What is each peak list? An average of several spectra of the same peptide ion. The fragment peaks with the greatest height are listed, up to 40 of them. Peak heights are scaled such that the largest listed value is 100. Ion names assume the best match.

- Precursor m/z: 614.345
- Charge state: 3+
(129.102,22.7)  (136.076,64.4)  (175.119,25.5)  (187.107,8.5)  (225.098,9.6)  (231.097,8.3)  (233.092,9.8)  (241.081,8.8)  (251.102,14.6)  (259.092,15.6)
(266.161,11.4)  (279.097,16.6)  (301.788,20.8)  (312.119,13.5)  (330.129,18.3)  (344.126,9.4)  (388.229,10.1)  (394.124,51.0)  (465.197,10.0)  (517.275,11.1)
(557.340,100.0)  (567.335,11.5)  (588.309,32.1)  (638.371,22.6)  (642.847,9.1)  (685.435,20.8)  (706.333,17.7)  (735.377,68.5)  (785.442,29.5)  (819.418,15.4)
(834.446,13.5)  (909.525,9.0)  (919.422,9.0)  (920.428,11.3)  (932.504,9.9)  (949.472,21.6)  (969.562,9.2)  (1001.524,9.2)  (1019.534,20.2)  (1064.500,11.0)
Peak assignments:
y1 +R 175.12
y5 557.34
y6 +K 685.44
y8 +SH 909.53
b5 706.33
b6 +L 819.42
b7 +L 932.50
b8 +S 1019.53
b10²⁺ +HK 642.85
y14-NH3²⁺ 834.45
b8-H2O 1001.52
ID: RFC(+57.02)LELLSHKPTAIR (high, 99%)
Mods: carbamidomethylation on C3
Calculated mass: 1840.0142 Da
Bond coverage: 7 of 14

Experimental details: The material is from Escherichia coli. Dissociation method: HCD.